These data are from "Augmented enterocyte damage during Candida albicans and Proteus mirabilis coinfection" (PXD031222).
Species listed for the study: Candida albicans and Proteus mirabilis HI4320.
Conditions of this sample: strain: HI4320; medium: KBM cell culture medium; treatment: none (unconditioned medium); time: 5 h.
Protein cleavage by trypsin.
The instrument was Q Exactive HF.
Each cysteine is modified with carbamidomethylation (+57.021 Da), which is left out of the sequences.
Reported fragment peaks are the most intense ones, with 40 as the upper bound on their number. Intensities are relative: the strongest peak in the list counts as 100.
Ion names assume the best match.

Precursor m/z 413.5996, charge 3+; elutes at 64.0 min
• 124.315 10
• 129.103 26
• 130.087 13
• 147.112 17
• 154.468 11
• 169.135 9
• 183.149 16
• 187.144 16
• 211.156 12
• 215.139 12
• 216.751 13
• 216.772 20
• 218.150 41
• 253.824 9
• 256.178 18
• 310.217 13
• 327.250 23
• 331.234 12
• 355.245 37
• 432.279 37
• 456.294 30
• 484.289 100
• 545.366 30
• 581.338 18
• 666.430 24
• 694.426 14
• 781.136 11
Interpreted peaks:
- 129.103: y1-H2O+
- 130.087: y1-NH3+
- 147.112: y1+
- 187.144: internal IT-CO
- 215.139: internal IT
- 218.150: y2+
- 256.178: b2+
- 327.250: a3+
- 331.234: y3+
- 355.245: b3+
- 432.279: y4+
- 456.294: a4+
- 484.289: b4+
- 545.366: y5+
- 581.338: b5+
- 666.430: a6+
- 694.426: b6+
Best candidate: RVVEPLITLAK - 0.99
Error: +0.9 ppm
Explained intensity: 79%
Bonds covered: 9 of 10
From protein: Large ribosomal subunit protein bL17 (rplQ, B4F1L0)
Order taken from the database: R1-V2